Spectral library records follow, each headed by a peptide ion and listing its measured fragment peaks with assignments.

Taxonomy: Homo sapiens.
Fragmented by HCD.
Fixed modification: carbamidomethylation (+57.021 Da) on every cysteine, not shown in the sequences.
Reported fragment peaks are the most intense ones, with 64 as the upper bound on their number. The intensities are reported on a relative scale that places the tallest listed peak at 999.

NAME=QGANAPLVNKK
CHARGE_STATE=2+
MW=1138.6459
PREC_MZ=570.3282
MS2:
#1 129.102=149 [y1-H2O]
#2 130.086=48 [y1-NH3]
#3 136.075=33
#4 141.066=26
#5 147.112=105 [y1]
#6 158.092=40 [a2]
#7 168.076=49 [b2-H2O]
#8 169.060=39 [b2-NH3]
#9 183.148=29 [internal PL-CO]
#10 186.087=158 [b2]
#11 197.128=51
#12 211.143=40 [internal PL]
#13 212.102=38
#14 226.118=82
#15 239.114=35 [b3-H2O]
#16 240.097=80 [b3-NH3]
#17 243.144=87 [internal NK]
#18 257.124=120 [b3]
#19 275.207=70 [y2]
#20 284.008=36
#21 309.118=87
#22 310.211=32 [internal PLV]
#23 314.145=31 [internal GANA]
#24 326.144=103
#25 349.730=42 [y6²⁺]
#26 353.155=57 [b4-H2O]
#27 354.139=334 [b4-NH3]
#28 372.223=49 [y3-NH3]
#29 380.155=50
#30 389.249=196 [y3]
#31 402.196=30
#32 407.167=27
#33 408.149=26
#34 424.192=94 [b5-H2O]
#35 424.253=56 [internal PLVN]
#36 425.176=440 [b5-NH3]
#37 442.269=29 [y8²⁺]
#38 477.208=27
#39 477.790=31 [y9²⁺]
#40 488.317=105 [y4]
#41 497.275=37 [b10²⁺]
#42 506.299=29 [y10²⁺]
#43 522.229=26 [b6-NH3]
#44 544.299=34
#45 552.350=100 [internal PLVNK]
#46 552.811=136
#47 553.300=134
#48 561.323=789 [precursor-H2O²⁺]
#49 561.820=999 [precursor-NH3²⁺]
#50 573.290=38
#51 601.401=47 [y5]
#52 634.328=77 [b7-H2O]
#53 635.324=41
#54 680.444=34
#55 681.428=58 [y6-NH3]
#56 698.453=820 [y6]
#57 733.398=84 [b8-H2O]
#58 769.489=190 [y7]
#59 847.436=69 [b9-H2O]
#60 866.505=29 [y8-NH3]
#61 883.532=153 [y8]
#62 954.570=85 [y9]
#63 975.533=43 [b10-H2O]
#64 1011.595=60 [y10]
Certainty: 99%